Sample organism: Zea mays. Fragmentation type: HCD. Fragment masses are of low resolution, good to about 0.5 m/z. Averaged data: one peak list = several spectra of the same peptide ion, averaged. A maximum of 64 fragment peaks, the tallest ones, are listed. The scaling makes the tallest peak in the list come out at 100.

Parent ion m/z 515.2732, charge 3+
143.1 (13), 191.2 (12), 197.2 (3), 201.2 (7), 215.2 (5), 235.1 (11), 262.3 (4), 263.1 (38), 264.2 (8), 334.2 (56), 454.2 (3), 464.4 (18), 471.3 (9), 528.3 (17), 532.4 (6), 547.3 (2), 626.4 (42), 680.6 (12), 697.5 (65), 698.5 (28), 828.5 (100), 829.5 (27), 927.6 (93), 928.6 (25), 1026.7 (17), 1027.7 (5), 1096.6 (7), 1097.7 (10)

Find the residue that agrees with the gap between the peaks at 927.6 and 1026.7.
The difference is 99.1, which corresponds to valine (V), residue mass 99.1.

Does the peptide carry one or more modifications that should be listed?
No.

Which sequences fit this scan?
1. LAFDAVVMAVGHSAR - 99%

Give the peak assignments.
  626.4 y6
  697.5 y7
  828.5 y8
  927.6 y9
  464.4 y9^2+
  1026.7 y10
  1097.7 y11
  680.6 y13^2+
  454.2 y13^3+
  698.5 y7 iso1
  928.6 y9 iso1
  1027.7 y10 iso1

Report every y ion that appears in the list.
y6, y7, y8, y9, y10, y11 and y13.

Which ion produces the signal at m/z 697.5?
m/z 697.5 corresponds to y7, i.e. the last 7 residues (AVGHSAR), charge 1+.

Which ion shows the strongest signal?
m/z 828.5 is assigned as y8, that is, the last 8 residues (MAVGHSAR), charge 1+.